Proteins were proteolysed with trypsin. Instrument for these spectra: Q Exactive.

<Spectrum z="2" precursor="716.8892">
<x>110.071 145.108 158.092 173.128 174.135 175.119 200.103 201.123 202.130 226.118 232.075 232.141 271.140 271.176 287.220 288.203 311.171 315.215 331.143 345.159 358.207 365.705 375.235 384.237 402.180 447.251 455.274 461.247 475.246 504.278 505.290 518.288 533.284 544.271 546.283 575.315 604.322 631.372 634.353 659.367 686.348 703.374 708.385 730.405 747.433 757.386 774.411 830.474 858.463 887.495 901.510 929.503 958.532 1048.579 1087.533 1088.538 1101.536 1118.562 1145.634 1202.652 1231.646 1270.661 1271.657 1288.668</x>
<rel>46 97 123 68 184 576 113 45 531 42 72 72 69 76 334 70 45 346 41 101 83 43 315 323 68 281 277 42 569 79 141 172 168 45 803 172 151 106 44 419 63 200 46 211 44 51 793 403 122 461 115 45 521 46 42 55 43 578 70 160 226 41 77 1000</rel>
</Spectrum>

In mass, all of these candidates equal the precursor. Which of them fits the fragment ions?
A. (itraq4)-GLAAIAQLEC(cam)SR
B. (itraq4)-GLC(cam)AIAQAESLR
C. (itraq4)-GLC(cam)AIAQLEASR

B, that is, (itraq4)-GLC(cam)AIAQAESLR.

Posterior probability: 0.99
Assigned peaks: whole tag = 145.108 | y1-NH3 = 158.092 | int SL-CO = 173.128 | a1 = 174.135 | y1 = 175.119 | int AQ = 200.103 | int SL = 201.123 | b1 = 202.130 | int C(cam)A = 232.075 | int AQA = 271.140 | y2-NH3 = 271.176 | a2 = 287.220 | y2 = 288.203 | b2 = 315.215 | int LC(cam)A = 345.159 | y3-NH3 = 358.207 | y3 = 375.235 | a3 = 447.251 | b3 = 475.246 | y4 = 504.278 | a4 = 518.288 | b4 = 546.283 | y5 = 575.315 | a5 = 631.372 | b5 = 659.367 | y6-NH3 = 686.348 | y6 = 703.374 | b6 = 730.405 | y7-NH3 = 757.386 | y7 = 774.411 | b7 = 858.463 | y8 = 887.495 | a8 = 901.510 | b8 = 929.503 | y9 = 958.532 | y10-NH3 = 1101.536 | y10 = 1118.562 | y11 = 1231.646